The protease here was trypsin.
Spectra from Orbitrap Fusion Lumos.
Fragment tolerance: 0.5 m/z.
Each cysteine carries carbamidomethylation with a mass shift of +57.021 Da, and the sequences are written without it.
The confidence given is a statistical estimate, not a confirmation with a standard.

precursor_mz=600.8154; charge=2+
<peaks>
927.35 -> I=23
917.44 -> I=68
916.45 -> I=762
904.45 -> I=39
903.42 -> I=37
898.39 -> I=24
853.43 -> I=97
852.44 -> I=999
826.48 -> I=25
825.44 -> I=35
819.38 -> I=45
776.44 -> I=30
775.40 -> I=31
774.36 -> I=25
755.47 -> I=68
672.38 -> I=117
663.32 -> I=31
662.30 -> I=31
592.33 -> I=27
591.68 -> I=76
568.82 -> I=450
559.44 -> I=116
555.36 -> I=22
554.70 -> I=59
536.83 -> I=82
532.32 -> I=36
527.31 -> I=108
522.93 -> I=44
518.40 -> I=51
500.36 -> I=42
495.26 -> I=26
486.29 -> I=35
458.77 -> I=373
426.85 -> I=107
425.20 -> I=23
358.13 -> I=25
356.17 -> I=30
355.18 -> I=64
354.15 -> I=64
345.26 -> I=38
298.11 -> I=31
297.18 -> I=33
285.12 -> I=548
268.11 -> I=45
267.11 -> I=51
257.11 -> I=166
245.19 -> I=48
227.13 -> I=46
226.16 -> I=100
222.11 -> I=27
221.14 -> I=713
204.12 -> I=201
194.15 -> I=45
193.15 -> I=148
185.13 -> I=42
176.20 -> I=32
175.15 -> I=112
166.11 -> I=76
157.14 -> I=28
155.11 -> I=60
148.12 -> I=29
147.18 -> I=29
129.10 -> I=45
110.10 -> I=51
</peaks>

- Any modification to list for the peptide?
  The answer is yes: oxidation on M1 and oxidation on M4.

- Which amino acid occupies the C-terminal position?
  R (arginine).

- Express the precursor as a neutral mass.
  By the relation M = (m/z − 1.00728) × 2, M is 1199.616 Da.

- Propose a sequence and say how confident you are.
  M[Oxidation]HPM[Oxidation]LTIAVR
Chance of being right: 0.99
Lower-ranked matches: -

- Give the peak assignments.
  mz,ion
110.10,imm(H)
157.14,y1-H2O
175.15,y1
257.11,a2
267.11,b2-H2O
285.12,b2
345.26,y3
354.15,a3
458.77,y8 2+
527.31,y9 2+
559.44,y5
672.38,y6
819.38,y7
916.45,y8
917.44,y8 isotope
927.35,b8

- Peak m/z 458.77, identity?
  The peak at m/z 458.77 belongs to y8 2+, i.e. the last 8 residues (PMLTIAVR), charge 2+.

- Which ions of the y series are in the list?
  y1, y3, y5, y6, y7, y8 and y9.